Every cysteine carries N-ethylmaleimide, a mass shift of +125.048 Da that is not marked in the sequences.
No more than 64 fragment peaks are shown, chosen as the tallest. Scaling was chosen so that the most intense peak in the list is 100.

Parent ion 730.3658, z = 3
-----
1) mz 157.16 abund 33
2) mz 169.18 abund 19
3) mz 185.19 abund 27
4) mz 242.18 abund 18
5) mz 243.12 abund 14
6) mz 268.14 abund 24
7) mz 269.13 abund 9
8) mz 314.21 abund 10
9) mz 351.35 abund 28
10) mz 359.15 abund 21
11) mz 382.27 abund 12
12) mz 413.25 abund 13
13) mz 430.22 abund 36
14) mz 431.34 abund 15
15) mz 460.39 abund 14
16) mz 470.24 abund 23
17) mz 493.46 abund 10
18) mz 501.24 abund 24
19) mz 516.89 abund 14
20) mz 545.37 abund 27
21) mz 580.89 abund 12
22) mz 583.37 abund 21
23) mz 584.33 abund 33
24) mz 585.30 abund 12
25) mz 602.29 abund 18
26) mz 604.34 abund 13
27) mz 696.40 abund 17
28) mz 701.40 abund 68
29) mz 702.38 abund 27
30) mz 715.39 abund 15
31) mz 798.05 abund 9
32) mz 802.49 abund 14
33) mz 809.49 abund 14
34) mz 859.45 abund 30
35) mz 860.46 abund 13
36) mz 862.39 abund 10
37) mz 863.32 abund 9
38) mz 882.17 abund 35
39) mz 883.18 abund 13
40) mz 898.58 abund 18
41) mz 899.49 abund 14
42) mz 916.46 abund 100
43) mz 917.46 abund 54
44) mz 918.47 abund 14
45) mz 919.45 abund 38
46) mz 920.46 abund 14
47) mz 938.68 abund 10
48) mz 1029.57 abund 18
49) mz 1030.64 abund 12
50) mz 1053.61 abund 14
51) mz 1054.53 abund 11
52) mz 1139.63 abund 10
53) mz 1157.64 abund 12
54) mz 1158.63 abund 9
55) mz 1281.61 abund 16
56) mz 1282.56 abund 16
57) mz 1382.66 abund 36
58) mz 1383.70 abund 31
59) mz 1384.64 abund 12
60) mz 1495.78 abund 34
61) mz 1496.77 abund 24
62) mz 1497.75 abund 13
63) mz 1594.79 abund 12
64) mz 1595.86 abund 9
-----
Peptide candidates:
* (+26)-FGQAATMEGIGAIGGTPPAFNR | 0.80
Observed mass: 2188.076 Da
Ions assigned: 157.16 y1-18, 351.35 y6^2, 359.15 b3, 413.25 b4-17, 430.22 b4, 460.39 b9^2, 501.24 b5, 516.89 b10^2, 545.37 b11^2, 580.89 b12^2, 584.33 b6-18, 602.29 b6, 604.34 y5, 701.40 y6, 702.38 y6 M+1, 715.39 b7-18, 802.49 y7, 859.45 y8, 860.46 y8 M+1, 862.39 b8, 916.46 y9, 917.46 y9 M+1, 919.45 b9, 920.46 b9 M+1, 1029.57 y10, 1030.64 y10 M+1, 1139.63 y12-18, 1157.64 y12, 1158.63 y12 M+1

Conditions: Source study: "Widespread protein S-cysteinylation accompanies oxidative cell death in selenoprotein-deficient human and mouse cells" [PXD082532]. Species listed for the study: Homo sapiens and Mus musculus. The study asks whether disrupting selenocysteine metabolism upstream of GPX4 drives oxidative cell death, measuring protein S-cysteinylation. PSTK-knockout human HT-1080 cells and Txnrd1-knockout mouse Pfa1 cells were treated with or without buthionine sulfoximine to deplete glutathione, in the presence of liproxstatin-1, and cysteinylated, NEM-capped and unmodified cysteines were quantified in the same run. Sample details: extract: in-gel tryptic digest. The peptides result from digestion with trypsin. Note that the data were acquired on Orbitrap Fusion Lumos with HCD fragmentation. Fragment m/z values are accurate only to about 0.5.